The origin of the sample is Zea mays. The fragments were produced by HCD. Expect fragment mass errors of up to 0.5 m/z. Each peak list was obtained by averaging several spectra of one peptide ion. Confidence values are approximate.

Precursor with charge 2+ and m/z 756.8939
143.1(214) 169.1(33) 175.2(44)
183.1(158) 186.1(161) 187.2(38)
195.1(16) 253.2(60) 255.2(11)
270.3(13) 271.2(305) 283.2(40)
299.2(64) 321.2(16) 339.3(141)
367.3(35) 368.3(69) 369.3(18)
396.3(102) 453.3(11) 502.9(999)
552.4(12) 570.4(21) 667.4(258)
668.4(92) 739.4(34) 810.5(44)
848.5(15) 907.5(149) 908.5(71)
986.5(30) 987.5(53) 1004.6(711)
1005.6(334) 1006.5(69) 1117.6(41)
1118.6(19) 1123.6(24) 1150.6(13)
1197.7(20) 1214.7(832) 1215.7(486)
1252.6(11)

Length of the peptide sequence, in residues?
Length: 15 residues.

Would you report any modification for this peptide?
No, there is none to report.

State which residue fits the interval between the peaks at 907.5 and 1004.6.
Subtraction gives 97.1, which matches the residue mass of proline (P) (97.1).

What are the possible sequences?
GAGIPIPPAANTDYR
Probability correct: 99%
Runners-up: none in contention

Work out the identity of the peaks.
b3-17 (169.1), y1 (175.2), b3 (186.1), a4 (271.2), b4 (299.2), y2-17 (321.2), a5 (368.3), b5 (396.3), y3 (453.3), y9(2+) (502.9), y5 (668.4), y6 (739.4), y7 (810.5), y8 (907.5), y8+i (908.5), y9-18 (986.5), y9-17 (987.5), y9 (1004.6), y9+i (1005.6), y10 (1117.6), y10+i (1118.6), y11-17 (1197.7), y11 (1214.7), y11+i (1215.7)

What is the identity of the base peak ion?
m/z 502.9 corresponds to y9(2+), i.e. the last 9 residues (PPAANTDYR), charge 2+.